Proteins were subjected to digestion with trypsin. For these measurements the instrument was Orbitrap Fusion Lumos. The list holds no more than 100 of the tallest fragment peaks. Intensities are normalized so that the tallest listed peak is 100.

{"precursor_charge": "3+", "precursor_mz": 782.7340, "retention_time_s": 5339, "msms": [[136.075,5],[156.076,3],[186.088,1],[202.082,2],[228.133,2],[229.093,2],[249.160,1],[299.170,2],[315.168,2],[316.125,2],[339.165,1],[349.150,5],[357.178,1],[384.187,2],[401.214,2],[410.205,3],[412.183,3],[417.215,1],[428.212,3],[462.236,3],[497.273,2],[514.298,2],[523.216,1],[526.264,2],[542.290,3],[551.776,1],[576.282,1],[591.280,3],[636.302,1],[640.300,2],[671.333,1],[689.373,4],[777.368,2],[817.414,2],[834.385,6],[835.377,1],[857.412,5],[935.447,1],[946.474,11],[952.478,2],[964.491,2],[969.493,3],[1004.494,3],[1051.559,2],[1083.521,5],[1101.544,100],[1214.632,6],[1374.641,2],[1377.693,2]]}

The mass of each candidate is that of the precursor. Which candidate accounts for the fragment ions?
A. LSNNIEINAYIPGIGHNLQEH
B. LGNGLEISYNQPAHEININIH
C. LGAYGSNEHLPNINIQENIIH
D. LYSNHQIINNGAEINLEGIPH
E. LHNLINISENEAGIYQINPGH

Choose A, LSNNIEINAYIPGIGHNLQEH. Series b and y, matched ions: 13 for A, 2 for B, 2 for C, 3 for D and 1 for E.

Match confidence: very strong, 99%
Interpreted peaks: 136.075 is immonium Y, 156.076 is y1, 186.088 is internal-NA, 202.082 is internal-SN, 228.133 is internal-NI, 229.093 is internal-NN, 299.170 is internal-INA, 315.168 is b3, 316.125 is internal-SNN, 339.165 is internal-NIE-H2O, 349.150 is internal-NAY, 357.178 is internal-NIE, 412.183 is b4-NH3, 428.212 is internal-EINA, 462.236 is internal-INAY, 514.298 is a5, 526.264 is y4, 542.290 is b5, 640.300 is y5, 671.333 is b6, 777.368 is y6, 834.385 is y7, 952.478 is b9-NH3, 969.493 is b9, 1004.494 is y9, 1083.521 is y10-H2O, 1101.544 is y10, 1214.632 is y11, 1377.693 is y12